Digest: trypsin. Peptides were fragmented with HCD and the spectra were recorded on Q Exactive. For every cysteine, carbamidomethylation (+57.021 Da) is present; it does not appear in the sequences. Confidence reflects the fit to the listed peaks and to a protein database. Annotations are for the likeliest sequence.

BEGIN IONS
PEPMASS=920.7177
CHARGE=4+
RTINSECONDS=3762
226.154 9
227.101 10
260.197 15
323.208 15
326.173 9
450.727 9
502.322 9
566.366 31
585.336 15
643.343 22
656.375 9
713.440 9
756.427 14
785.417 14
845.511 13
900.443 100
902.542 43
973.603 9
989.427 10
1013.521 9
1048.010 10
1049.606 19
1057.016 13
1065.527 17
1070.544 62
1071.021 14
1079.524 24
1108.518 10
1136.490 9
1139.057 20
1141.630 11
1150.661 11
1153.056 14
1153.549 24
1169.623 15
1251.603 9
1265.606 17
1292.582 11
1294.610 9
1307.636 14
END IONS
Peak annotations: no assignments
Potential peptides: no reliable match
Observed mass: 3678.842 Da